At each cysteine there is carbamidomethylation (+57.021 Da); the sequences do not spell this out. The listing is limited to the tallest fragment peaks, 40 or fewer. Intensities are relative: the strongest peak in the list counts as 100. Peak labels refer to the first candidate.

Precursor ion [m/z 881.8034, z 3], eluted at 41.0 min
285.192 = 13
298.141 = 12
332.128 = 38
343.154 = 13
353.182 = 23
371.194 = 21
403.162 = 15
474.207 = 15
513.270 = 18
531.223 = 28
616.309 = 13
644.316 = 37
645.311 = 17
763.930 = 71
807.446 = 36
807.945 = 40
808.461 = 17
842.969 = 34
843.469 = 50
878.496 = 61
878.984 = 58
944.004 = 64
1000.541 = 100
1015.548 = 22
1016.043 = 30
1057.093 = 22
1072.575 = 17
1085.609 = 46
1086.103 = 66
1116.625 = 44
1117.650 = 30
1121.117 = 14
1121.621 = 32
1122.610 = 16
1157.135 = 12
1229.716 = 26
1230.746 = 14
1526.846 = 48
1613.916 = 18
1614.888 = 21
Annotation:
| m/z | ion |
|---|---|
| 1116.625 | y10 |
| 1229.716 | y11 |
| 1526.846 | y14 |
| 763.930 | y14(2+) |
| 1613.916 | y15 |
| 807.446 | y15(2+) |
| 842.969 | y16(2+) |
| 878.496 | y17(2+) |
| 944.004 | y18(2+) |
| 1000.541 | y19(2+) |
| 1057.093 | y20(2+) |
| 1085.609 | y21(2+) |
| 1121.117 | y22(2+) |
| 332.128 | b3 |
| 403.162 | b4 |
| 474.207 | b5 |
| 531.223 | b6 |
| 644.316 | b7 |
| 616.309 | a7 |
| 298.141 | int PAE |
| 353.182 | int LQE-H2O |
| 371.194 | int LQE |
| 807.945 | y15(2+) iso1 |
| 843.469 | y16(2+) iso1 |
| 1086.103 | y21(2+) iso1 |
| 1121.621 | y22(2+) iso1 |
Possible identities:
#1 AMEAAGILMAASPAELGTTLQEALKR	strong
Modifications: none
Precursor mass error: +4.2 ppm
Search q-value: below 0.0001
From protein: Succinate--CoA ligase [ADP-forming] subunit alpha (sucD, Q1D6I8)
Residues: 268-293
Observed mass: 2642.388 Da

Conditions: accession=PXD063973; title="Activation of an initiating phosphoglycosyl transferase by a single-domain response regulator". This sample is of Myxococcus xanthus DK 1622 origin. Conditions of this sample: strain: DK1622 background; material: cells. Digestion of the proteins employed trypsin. For these measurements the instrument was Orbitrap Exploris 480 and fragmentation was done by HCD.